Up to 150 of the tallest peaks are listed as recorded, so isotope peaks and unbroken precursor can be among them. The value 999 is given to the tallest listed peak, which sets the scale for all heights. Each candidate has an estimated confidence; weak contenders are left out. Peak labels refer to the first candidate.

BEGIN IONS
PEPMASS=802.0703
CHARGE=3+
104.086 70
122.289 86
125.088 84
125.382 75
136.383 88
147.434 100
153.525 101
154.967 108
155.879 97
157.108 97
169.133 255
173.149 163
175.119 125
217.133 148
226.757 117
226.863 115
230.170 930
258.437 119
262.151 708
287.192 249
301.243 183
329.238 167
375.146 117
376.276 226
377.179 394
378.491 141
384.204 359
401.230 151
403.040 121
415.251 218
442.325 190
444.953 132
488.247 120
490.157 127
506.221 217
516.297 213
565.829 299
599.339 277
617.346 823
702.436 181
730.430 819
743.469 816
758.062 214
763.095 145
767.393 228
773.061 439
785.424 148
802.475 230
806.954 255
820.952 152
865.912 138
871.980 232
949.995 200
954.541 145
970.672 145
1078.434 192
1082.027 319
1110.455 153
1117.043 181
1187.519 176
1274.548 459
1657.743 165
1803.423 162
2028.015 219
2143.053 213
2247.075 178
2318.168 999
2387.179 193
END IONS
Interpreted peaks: [(230.170, "intact tag"), (617.346, "b4+"), (730.430, "b5+"), (262.151, "y2+"), (1274.548, "y11+"), (377.179, "y3+"), (565.829, "b8++"), (599.339, "b4-H2O+"), (287.192, "b1+"), (2028.015, "b16+"), (415.251, "b2+"), (506.221, "y4+"), (2143.053, "b17+"), (516.297, "b3+"), (949.995, "b15++"), (1078.434, "y9+"), (702.436, "a5+"), (1657.743, "y14-NH3+"), (820.952, "b13++"), (401.230, "PFR internal")]
Best match: (+229.16)-GQTTLPFRPVGQEEEEDRS
ID confidence: 0.99
Runners-up: nothing close
Precursor mass error: +0.9 ppm | Share of listed intensity explained: 43% | Backbone bonds with an ion: 11 of 18 | From protein: Structural maintenance of chromosomes protein 6 (SMC6, A0A8C0SA64) | Position in protein: 1177-1195 | Species: Canis lupus

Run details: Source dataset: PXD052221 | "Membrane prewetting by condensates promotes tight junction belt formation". Sample origin: Canis lupus familiaris. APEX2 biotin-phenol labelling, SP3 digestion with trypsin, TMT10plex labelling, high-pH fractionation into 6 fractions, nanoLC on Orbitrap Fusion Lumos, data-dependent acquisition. Sample conditions: strain: MDCK-II. The proteins underwent trypsin digestion. Instrument for these spectra: Orbitrap Fusion Lumos.